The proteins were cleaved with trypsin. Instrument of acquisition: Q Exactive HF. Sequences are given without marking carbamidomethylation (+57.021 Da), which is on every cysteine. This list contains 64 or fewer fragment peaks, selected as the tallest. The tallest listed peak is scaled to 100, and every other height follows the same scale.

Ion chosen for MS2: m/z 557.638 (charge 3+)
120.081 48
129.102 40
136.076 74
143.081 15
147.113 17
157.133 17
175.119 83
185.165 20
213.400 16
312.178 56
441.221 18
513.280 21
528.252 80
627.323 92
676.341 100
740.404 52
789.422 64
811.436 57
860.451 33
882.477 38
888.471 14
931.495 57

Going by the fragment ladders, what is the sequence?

At charge 3+, a precursor m/z of 557.638 gives a neutral mass of 1669.892 Da.

y ions, from the C-terminus, starting at water plus a proton (19.018):
y1 175.119: +156.101 = R
y2 312.178: +137.059 = H
y3 441.221: +129.043 = E
y4 528.252: +87.031 = S
y5 627.323: +99.071 = V
y6 740.404: +113.081 = L/I
y7 811.436: +71.032 = A
y8 882.477: +71.041 = A
MH+ exceeds the last y ion by 788.42, corresponding to a gap (residues unknown)

From the N-terminus, the b series, with one proton (1.007) as its origin:
b? 513.280: +512.273 = a gap (residues unknown)
b? 676.341: +163.061 = Y
b? 789.422: +113.081 = L/I
b? 860.451: +71.029 = A
b? 931.495: +71.044 = A

The steps fix (512.273 Da)YLAALVSEHR, where a mass stands for residues that they leave open. Read L as L or I.

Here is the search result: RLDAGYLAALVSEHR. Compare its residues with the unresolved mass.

The gap of 512.273 is RLDAG, calculated 512.271.
Its calculated mass is 1669.890 Da, and the precursor gives 1669.892.

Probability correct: 0.99
Peak identities:
175.119 y1
312.178 y2
441.221 y3
528.252 y4
627.323 y5
740.404 y6
811.436 y7
882.477 y8
513.280 b5
676.341 b6
789.422 b7
860.451 b8
931.495 b9
143.081 int. AA
136.076 Imm-Y